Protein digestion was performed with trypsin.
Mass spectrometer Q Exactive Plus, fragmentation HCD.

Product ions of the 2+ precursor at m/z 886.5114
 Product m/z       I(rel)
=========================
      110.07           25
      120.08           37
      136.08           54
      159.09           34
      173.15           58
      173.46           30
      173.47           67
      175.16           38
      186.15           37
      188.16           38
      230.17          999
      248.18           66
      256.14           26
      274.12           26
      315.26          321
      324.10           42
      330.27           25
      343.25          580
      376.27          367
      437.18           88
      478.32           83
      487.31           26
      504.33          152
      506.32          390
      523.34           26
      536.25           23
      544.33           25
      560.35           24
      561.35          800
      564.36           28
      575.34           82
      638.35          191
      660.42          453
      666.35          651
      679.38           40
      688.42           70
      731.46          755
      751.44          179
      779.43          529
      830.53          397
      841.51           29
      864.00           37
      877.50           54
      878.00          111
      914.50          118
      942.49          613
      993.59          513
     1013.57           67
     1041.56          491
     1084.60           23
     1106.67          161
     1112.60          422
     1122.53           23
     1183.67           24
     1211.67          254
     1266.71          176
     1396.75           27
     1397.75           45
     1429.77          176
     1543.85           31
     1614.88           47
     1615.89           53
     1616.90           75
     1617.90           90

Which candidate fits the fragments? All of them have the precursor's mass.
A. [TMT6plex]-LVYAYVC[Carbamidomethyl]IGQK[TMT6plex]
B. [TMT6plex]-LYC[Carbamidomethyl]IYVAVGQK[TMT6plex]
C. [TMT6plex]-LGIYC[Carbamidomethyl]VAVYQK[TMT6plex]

[TMT6plex]-LYC[Carbamidomethyl]IYVAVGQK[TMT6plex] (B). Matched b and y ions by option: 7 for A, 19 for B and 5 for C.

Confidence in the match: almost certain
Fragment assignments: 376.27 is y1, 504.33 is y2, 561.35 is y3, 660.42 is y4, 731.46 is y5, 830.53 is y6, 993.59 is y7, 1106.67 is y8, 1266.71 is y9, 1429.77 is y10, 343.25 is b1, 506.32 is b2, 666.35 is b3, 779.43 is b4, 942.49 is b5, 1041.56 is b6, 1112.60 is b7, 1211.67 is b8, 1396.75 is b10, 487.31 is y2-NH3, 544.33 is y3-NH3, 315.26 is a1, 478.32 is a2, 638.35 is a3, 751.44 is a4, 914.50 is a5, 1013.57 is a6, 1084.60 is a7, 1183.67 is a8, 877.50 is parent-H2O^2+, 878.00 is parent-NH3^2+, 274.12 is internal C[Carbamidomethyl]I, 324.10 is internal YC[Carbamidomethyl], 437.18 is internal YC[Carbamidomethyl]I, 536.25 is internal C[Carbamidomethyl]IYV, 136.08 is immonium Y, 230.17 is whole tag, 1397.75 is b10 isotope